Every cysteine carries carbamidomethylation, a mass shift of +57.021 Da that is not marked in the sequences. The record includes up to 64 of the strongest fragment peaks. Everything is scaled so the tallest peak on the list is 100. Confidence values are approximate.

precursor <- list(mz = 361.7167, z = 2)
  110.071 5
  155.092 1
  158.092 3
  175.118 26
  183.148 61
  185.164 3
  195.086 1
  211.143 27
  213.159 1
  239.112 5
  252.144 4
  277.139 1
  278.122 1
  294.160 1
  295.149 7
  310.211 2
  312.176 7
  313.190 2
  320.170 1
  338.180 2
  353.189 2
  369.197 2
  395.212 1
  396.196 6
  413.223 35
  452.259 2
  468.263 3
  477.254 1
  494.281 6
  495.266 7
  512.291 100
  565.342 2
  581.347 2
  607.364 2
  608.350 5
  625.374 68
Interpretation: PLVTHR
Certainty: 99%
Also possible: n/a
Mods: none | Monoisotopic mass: 721.4235 Da | Explained intensity: 94% | Bonds covered: 5 of 5 | Source protein: Sorbitol dehydrogenase (SORD, Q00796) | Location: 320-325 | Organism: Homo sapiens | Measured neutral mass: 721.419 Da
Assigned peaks: 175.12 y_1 | 312.18 y_2 | 413.22 y_3 | 512.29 y_4 | 625.37 y_5 | 313.19 y_5(2+) | 211.14 b_2 | 310.21 b_3 | 158.09 y_1-17 | 295.15 y_2-17 | 395.21 y_3-18 | 396.20 y_3-17 | 494.28 y_4-18 | 495.27 y_4-17 | 607.36 y_5-18 | 608.35 y_5-17 | 183.15 a_2 | 185.16 int. LV-28 | 213.16 int. LV | 239.11 int. TH | 320.17 int. VTH-18 | 338.18 int. VTH | 110.07 imm(H)

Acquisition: Derived from Homo sapiens. Peptides were produced with trypsin as the protease. Fragmentation used: HCD.